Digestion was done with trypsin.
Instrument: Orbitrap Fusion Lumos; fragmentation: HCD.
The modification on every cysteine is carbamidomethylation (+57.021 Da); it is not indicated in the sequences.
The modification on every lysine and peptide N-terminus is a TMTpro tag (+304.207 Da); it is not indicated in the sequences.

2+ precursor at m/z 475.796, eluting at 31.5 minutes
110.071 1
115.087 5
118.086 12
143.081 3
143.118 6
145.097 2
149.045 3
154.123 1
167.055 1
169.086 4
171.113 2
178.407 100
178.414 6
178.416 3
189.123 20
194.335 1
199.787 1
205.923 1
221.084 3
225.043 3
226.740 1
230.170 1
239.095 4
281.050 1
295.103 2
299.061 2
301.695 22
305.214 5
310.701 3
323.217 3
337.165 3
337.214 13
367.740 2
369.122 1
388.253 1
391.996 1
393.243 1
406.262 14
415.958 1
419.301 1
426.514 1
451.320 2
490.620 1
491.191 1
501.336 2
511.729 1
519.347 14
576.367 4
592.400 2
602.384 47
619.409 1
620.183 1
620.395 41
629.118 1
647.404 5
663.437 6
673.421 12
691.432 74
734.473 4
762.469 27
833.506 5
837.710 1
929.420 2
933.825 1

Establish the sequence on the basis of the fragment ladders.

A neutral mass of 949.577 Da follows from the precursor at m/z 475.796 with charge 2+.

b ions read from the N-terminal end; the starting point is a proton (1.007):
b1 406.262: +405.255 = T with the terminal +304.21
b2 519.347: +113.085 = L/I
b3 620.395: +101.048 = T
b4 691.432: +71.037 = A
b5 762.469: +71.037 = A
b6 833.506: +71.037 = A
From the last b ion up to MH+ less water: 99.07 = V

The peptide in the match is TLTAAAV, at 949.577 Da by calculation. These steps cannot tell L from I.

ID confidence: secure, 99%
Fragment annotation: 118.086: y1, 189.123: y2, 406.262: b1, 519.347: b2, 620.395: b3, 691.432: b4, 762.469: b5, 833.506: b6, 171.113: y2-H2O, 501.336: b2-H2O, 602.384: b3-H2O, 673.421: b4-H2O, 592.400: a3, 663.437: a4, 734.473: a5, 115.087: int. AA-CO, 143.081: int. AA, 305.214: intact tag